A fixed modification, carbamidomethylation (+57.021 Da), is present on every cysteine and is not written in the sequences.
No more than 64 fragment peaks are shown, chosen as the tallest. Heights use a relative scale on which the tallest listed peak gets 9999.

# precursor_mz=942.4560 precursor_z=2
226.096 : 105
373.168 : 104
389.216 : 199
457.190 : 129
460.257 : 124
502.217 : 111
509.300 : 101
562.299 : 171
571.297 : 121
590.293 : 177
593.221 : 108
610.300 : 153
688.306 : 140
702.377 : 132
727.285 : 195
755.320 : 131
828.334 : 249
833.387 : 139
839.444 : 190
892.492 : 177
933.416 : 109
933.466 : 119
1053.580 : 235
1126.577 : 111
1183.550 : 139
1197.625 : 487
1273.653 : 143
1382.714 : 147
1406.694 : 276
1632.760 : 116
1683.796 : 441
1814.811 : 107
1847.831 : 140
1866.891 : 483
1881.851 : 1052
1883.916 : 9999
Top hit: SIDGENAGSLTHIEAQNK
Reliability: confident
Calculated mass: 1882.9021 Da
Share of listed intensity explained: 75%
Backbone bonds with an ion: 9 of 17
Protein match: PDZ and LIM domain protein 7 (PDLIM7, Q9NR12)
Position in protein: 52-69
Organism: Homo sapiens
Measured neutral mass: 1882.897 Da
Peptide ends: one end was not made by the enzyme
Order not fixed by the main ion series: S1-I2, D3-G4, N6-A7, G8-S9, L10-T11, I13-E14, Q16-K18
Identified fragments: 373.168 (b4), 389.216 (y3), 460.257 (y4), 502.217 (b5), 562.299 (y10-NH3++), 702.377 (y6), 727.285 (b8-NH3), 833.387 (y16-H2O++), 839.444 (y7), 933.466 (p-H2O++), 1053.580 (y9), 1197.625 (y11), 1382.714 (y13), 1683.796 (y16), 1883.916 (p)

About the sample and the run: Organism: Homo sapiens. The digestion used trypsin. MS used: timsTOF Pro. Processing: isotope clusters collapsed and converted to charge 1; other peaks left as measured.